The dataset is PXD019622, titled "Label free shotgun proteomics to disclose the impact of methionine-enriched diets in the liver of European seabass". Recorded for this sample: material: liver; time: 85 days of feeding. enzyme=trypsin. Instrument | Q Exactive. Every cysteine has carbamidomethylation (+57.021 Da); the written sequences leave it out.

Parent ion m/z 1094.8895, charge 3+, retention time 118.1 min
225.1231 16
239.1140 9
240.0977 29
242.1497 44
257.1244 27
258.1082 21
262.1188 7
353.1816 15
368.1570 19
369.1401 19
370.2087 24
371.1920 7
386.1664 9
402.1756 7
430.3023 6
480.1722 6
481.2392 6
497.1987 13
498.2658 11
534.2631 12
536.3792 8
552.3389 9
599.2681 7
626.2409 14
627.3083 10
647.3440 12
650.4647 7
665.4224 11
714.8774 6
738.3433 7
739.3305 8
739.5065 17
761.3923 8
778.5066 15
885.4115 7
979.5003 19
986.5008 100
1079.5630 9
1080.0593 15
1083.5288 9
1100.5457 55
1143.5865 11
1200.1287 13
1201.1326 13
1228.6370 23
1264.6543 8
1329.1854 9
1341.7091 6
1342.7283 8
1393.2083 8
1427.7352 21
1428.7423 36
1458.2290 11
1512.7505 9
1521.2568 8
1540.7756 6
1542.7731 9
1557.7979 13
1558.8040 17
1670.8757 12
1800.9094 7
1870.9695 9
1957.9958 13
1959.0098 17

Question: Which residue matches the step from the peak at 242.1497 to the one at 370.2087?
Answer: The residue matching the gap of 128.0590 is glutamine (Q), residue mass 128.0586.

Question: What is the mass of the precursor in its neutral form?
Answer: 3281.647 Da, found by subtracting 1.00728 from the m/z and multiplying the difference by 3.

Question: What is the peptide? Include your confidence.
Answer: LQQQEQEIQSLSAEIESLKNPQNLNSSAR
Confidence in the match: 99%

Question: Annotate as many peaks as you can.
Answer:
534.2631 → y5
647.3440 → y6
761.3923 → y7
986.5008 → y9
1100.5457 → y10
1228.6370 → y11
1341.7091 → y12
1428.7423 → y13
714.8774 → y13++
1557.7979 → y14
1670.8757 → y15
1870.9695 → y17
1957.9958 → y18
979.5003 → y18++
1079.5630 → y20++
1143.5865 → y21++
1200.1287 → y22++
1264.6543 → y23++
1393.2083 → y25++
1521.2568 → y27++
242.1497 → b2
370.2087 → b3
498.2658 → b4
627.3083 → b5
1083.5288 → y10-NH3
1540.7756 → y14-NH3
1512.7505 → y27-NH3++
225.1231 → b2-NH3
353.1816 → b3-NH3
481.2392 → b4-NH3
738.3433 → b6-NH3
240.0977 → internal QE-H2O
257.1244 → internal QQ
258.1082 → internal QE
368.1570 → internal QQE-H2O
371.1920 → internal QEI
386.1664 → internal QQE
1080.0593 → y20++ M+1
1558.8040 → y14 M+1
1959.0098 → y18 M+1